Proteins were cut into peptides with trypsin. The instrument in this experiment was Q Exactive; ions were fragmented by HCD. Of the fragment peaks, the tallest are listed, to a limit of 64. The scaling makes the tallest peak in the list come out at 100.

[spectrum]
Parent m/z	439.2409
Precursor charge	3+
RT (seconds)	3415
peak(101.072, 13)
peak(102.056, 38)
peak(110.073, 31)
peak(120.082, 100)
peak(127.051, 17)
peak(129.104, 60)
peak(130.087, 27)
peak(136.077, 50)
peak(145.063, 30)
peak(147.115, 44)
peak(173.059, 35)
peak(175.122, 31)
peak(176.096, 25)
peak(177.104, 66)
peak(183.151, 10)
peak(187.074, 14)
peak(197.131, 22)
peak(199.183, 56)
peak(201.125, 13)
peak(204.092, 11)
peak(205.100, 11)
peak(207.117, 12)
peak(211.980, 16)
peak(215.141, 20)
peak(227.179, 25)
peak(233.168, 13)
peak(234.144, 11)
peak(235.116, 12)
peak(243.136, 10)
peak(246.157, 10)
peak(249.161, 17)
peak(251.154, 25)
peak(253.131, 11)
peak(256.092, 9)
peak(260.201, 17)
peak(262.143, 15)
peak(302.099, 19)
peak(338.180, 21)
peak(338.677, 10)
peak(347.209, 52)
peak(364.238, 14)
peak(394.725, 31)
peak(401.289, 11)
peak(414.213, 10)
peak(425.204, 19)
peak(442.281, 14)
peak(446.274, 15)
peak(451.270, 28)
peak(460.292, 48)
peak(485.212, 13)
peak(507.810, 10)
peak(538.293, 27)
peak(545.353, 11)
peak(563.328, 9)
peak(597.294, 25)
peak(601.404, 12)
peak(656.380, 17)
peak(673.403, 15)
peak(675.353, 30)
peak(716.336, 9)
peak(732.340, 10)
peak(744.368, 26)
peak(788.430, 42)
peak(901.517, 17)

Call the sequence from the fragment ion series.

In neutral form, the 3+ precursor at m/z 439.2409 has a mass of 1314.701 Da.

y-ion series, C-terminus onward, starting at 19.018 (water plus a proton):
y1 147.115: +128.097 = K
y2 262.143: +115.028 = D
y3 425.204: +163.061 = Y
y4 538.293: +113.089 = L/I
y5 675.353: +137.060 = H
y6 788.430: +113.077 = L/I
y7 901.517: +113.087 = L/I
MH+ minus the last y ion: 414.19 = a gap of unknown composition

b ladder (N-terminus first), start = proton (1.007):
b2 173.059: +172.052 = a gap that may be D + G (this step gives no order)
b3 302.099: +129.040 = E

Across the two ladders, b 302.099 to the complement of y 901.517: 113.10 = L/I

Together the steps give <172.052>ELLLHLYDK, with each open stretch written as its mass. L is written for L/I.

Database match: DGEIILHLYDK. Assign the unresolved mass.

Gap 172.052 -> DG (172.048)
Peptide mass: 1314.682 Da (calculated).

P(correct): 0.99
Interpreted peaks:
102.06	immonium E
110.07	immonium H
129.10	y1-18
130.09	y1-17
136.08	immonium Y
145.06	a2
147.12	y1
173.06	b2
262.14	y2
302.10	b3
338.18	y5^2
364.24	int(ILH)
394.73	y6^2
425.20	y3
451.27	y7^2
507.81	y8^2
538.29	y4
563.33	y9-18^2
675.35	y5
788.43	y6
901.52	y7